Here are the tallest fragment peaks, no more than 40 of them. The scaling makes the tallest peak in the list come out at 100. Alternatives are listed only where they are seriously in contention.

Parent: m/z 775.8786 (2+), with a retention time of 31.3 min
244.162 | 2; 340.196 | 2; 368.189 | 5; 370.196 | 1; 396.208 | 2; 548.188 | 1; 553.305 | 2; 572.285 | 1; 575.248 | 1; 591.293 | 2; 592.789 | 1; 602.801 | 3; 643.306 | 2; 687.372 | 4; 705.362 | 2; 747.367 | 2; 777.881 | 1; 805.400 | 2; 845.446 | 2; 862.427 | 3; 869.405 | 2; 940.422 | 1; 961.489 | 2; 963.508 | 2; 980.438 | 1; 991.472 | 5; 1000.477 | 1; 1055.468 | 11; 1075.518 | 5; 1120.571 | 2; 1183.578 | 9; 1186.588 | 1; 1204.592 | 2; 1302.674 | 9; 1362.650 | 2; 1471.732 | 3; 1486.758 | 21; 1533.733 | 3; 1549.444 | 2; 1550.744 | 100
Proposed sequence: GPNVKGEYDVTM[+15.9949]PK (prob. 0.90)
Modifications: oxidation on M12 | Chemical formula: C67H107N17O23S | Calculated monoisotopic mass: 1549.7446 Da | Intensity explained: 62% | Cleavages seen: 6 of 13 | From protein: Neuroblast differentiation-associated protein AHNAK (AHNAK, Q09666) | Organism: Homo sapiens
Fragment matches: 244.162 [y2] | 340.196 [a4] | 368.189 [b4] | 553.305 [b6] | 747.367 [y13++] | 869.405 [y7] | 980.438 [y8-H2O] | 991.472 [y9-CH4SO] | 1055.468 [y9] | 1183.578 [y10] | 1550.744 [p]

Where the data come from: This sample is of Homo sapiens origin. Recorded for this sample: material: esophageal biopsy. Proteins were digested with trypsin. MS instrument: timsTOF Pro 2.